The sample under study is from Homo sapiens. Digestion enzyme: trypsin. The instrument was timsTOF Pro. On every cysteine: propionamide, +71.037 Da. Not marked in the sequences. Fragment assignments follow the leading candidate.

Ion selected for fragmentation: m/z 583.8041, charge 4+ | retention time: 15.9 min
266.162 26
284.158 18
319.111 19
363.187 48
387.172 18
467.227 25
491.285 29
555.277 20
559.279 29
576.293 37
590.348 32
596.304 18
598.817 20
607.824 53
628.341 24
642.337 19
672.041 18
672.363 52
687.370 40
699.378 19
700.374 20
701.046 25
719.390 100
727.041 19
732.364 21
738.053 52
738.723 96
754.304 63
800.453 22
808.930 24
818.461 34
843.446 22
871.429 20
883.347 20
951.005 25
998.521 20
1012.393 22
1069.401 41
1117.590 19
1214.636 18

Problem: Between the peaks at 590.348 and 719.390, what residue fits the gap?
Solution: The difference is 129.042, which corresponds to glutamate (E), residue mass 129.043.

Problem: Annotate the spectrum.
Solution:
internal HK: 266.16
b3+: 319.11
y3+: 363.19
y4+: 491.29
y5+: 590.35
y12-H2O++: 598.82
y12++: 607.82
y19+++: 672.04
y20+++: 701.05
y6+: 719.39
y7-H2O+: 800.45
y15++: 808.93
y7+: 818.46
y18++: 951.01
y11+: 1117.59
y12+: 1214.64

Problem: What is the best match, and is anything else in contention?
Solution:
- CGSLGNIHHKPGGGQVEVKSEK - firm, 99%

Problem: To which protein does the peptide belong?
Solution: Microtubule-associated protein tau (MAPT, P10636), residues 639 to 660.

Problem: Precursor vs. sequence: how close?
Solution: Against the calculated m/z of 583.8011, the error is +5.1 ppm.

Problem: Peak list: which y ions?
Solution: y3, y4, y5, y6, y7, y11, y12, y15, y18, y19 and y20.